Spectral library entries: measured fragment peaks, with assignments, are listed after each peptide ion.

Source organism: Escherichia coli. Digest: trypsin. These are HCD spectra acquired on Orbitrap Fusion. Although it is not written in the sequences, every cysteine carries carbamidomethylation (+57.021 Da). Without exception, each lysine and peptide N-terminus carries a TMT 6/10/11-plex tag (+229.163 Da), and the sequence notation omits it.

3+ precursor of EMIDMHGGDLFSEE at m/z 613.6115
[110.071,155] H immonium;
[113.194,36];
[113.241,29];
[119.385,33];
[119.424,29];
[120.080,177] F immonium;
[133.417,28];
[133.421,32];
[133.429,33];
[136.075,51];
[141.394,27];
[148.060,214] y1;
[170.131,29];
[181.252,37];
[181.258,44];
[181.609,314];
[189.086,86] int SE-CO;
[190.385,27];
[194.314,27];
[217.081,78] int SE;
[230.176,85];
[241.081,84];
[259.092,159] y2-H2O;
[269.123,28];
[283.893,28];
[346.123,28] y3-H2O;
[359.218,66] b1;
[367.135,88] int HGGD;
[376.281,112];
[433.302,82];
[480.242,53];
[489.366,116];
[490.258,39] b2;
[490.323,30];
[493.738,151] b6(2+);
[498.176,65];
[522.249,75] b7(2+);
[529.325,40];
[550.760,59] b8(2+);
[560.294,46];
[562.344,44];
[599.266,49] b9-H2O(2+);
[603.342,29] b3;
[608.272,818] b9(2+);
[608.774,999] b9(2+) iso1;
[650.816,90];
[651.319,117];
[664.814,89] b10(2+);
[665.315,143] b10(2+) iso1;
[675.427,31];
[718.369,349] b4;
[718.896,29];
[724.849,57];
[738.849,46];
[739.459,34];
[749.514,32];
[772.457,36];
[773.360,105];
[782.362,31];
[789.388,36];
[790.392,40];
[849.409,235] b5;
[1004.466,41];
[1779.585,30]
Estimated probability: 99%

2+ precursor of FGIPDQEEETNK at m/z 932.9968
[113.656,32];
[119.868,42];
[133.960,36];
[133.984,39];
[141.954,41];
[142.013,37];
[159.139,44];
[170.721,34];
[170.794,31];
[170.838,33];
[173.128,35];
[175.119,60];
[176.166,94];
[181.241,42];
[181.247,68];
[181.605,259];
[181.612,321];
[182.417,38];
[188.165,86];
[190.378,42];
[195.168,41];
[209.357,33];
[229.173,35];
[230.176,999];
[230.185,35];
[244.092,44] int DQ;
[248.187,36];
[313.249,56];
[341.145,78] int PDQ;
[349.249,125] a1;
[376.281,243] y1;
[377.244,230] b1;
[406.271,94] a2;
[434.243,37];
[434.265,922] b2;
[470.186,52];
[490.324,119] y2;
[519.354,489] a3;
[547.349,505] b3;
[591.371,245] y3;
[599.229,63] int PDQEE;
[720.413,110] y4;
[759.428,208] b5;
[831.441,38] y5-H2O;
[849.455,95] y5;
[887.484,36] b6;
[923.982,39] precursor-H2O(2+);
[925.769,31];
[978.496,82] y6;
[988.538,33] a7;
[1006.544,40];
[1016.530,46] b7;
[1088.543,33] y7-H2O;
[1089.530,82] y7-NH3;
[1106.552,138] y7;
[1145.572,38] b8;
[1160.500,78];
[1218.531,51];
[1221.580,50] y8;
[1274.610,55] b9;
[1300.629,44] y9-H2O;
[1318.632,449] y9;
[1488.744,47] y11;
[1706.839,260]
Estimated probability: 99%

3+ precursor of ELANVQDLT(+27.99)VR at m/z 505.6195
[113.056,36];
[113.128,33];
[125.967,37];
[158.092,69] y1-NH3;
[159.091,53];
[169.097,47];
[175.118,171] y1;
[181.247,47];
[181.607,361];
[181.614,64];
[183.112,35];
[230.176,211];
[257.160,49] y2-NH3;
[274.187,66] y2;
[331.224,50];
[351.737,56];
[356.218,46];
[357.224,48];
[359.218,312];
[368.191,36];
[371.197,55] y6-H2O(2+);
[376.281,79];
[378.729,35];
[385.219,56] y3-H2O;
[403.229,117] y3;
[408.279,36];
[423.187,55];
[444.307,59];
[449.239,70];
[470.307,159];
[472.302,588];
[484.278,62];
[487.312,51];
[507.328,38];
[515.345,58];
[516.313,249] y4;
[521.265,46];
[521.326,171];
[543.309,43];
[543.339,608];
[571.309,66];
[577.866,44];
[585.334,89];
[585.866,44];
[603.407,38];
[629.387,128];
[631.340,628] y5;
[635.307,261];
[657.382,999] b4;
[678.857,71];
[678.897,355];
[696.367,53];
[700.424,61];
[713.392,64];
[728.455,53];
[741.388,53] y6-H2O;
[742.372,202] y6-NH3;
[756.450,129] b5;
[759.398,339] y6;
[799.492,63];
[851.528,40];
[852.421,57];
[852.475,41];
[1198.659,37]
Estimated probability: 90%

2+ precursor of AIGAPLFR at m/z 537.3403
[110.071,18];
[116.070,12];
[120.081,98] F immonium;
[158.092,52] y1-NH3;
[175.119,264] y1;
[176.166,26];
[181.251,20];
[181.606,41];
[181.612,45];
[183.149,29] int PL-CO;
[188.166,48];
[190.097,49];
[199.107,11];
[211.144,41] int PL;
[230.176,259];
[230.185,13];
[262.154,19];
[271.139,13];
[271.681,17];
[273.218,75] a1;
[301.213,186] b1;
[305.160,118] y2-NH3;
[320.208,60];
[322.187,30] y2;
[328.132,13];
[343.260,14];
[358.212,17] int PLF;
[376.282,48];
[386.302,46] a2;
[414.297,65] b2;
[415.257,14];
[447.319,17];
[471.319,124] b3;
[472.291,17];
[481.276,13];
[511.264,11];
[514.361,67] a4;
[515.297,111] y4-NH3;
[528.335,29] precursor-H2O(2+);
[528.778,16];
[531.630,10];
[532.324,59] y4;
[542.356,442] b4;
[542.388,12];
[560.403,17];
[562.345,13];
[627.316,17];
[627.409,14];
[639.408,43] b5;
[643.327,22];
[660.382,131] y6;
[691.365,19];
[724.497,75] a6;
[726.884,263];
[752.492,240] b6;
[773.466,150] y7;
[844.503,113];
[844.558,13];
[871.565,51] a7;
[898.513,75];
[899.561,40] b7;
[915.540,999];
[917.569,13];
[943.535,21]
Estimated probability: 99%